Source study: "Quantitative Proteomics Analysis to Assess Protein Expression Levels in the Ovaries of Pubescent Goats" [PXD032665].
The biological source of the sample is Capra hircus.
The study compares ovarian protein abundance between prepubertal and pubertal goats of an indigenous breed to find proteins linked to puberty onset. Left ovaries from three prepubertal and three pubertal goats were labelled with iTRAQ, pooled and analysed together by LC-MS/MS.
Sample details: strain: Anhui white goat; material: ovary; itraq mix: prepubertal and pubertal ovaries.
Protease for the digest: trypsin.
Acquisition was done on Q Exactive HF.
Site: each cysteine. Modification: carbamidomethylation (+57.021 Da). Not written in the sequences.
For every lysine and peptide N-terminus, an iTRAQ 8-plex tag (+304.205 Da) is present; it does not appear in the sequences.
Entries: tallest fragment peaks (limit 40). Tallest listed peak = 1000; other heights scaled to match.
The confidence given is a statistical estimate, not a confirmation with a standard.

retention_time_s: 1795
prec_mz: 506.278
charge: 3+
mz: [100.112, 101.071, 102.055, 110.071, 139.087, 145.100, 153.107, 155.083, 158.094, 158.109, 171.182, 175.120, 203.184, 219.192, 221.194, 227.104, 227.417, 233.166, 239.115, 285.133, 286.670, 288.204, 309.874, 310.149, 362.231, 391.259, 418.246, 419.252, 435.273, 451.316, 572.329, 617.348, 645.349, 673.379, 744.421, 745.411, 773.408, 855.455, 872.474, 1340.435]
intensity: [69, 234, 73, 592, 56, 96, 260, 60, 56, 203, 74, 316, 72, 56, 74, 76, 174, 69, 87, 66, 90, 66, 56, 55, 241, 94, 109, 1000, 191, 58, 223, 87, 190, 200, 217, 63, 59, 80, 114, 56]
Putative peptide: GGPEQATHFIR, 0.99
Modified residues: only the fixed ones | Calculated mass: 1515.8101 Da
Assigned peaks:
101.071 Imm-Q
102.055 Imm-E
110.071 Imm-H
155.083 int(GP)
158.094 y1-NH3+
175.120 y1+
227.104 int(PE)
239.115 int(TH)
285.133 int(HF)
286.670 y4++
288.204 y2+
310.149 int(ATH)
362.231 b1+
391.259 a2+
418.246 y3-NH3+
419.252 b2+
435.273 y3+
572.329 y4+
645.349 b4+
673.379 y5+
744.421 y6+
745.411 a5+
773.408 b5+
855.455 y7-NH3+
872.474 y7+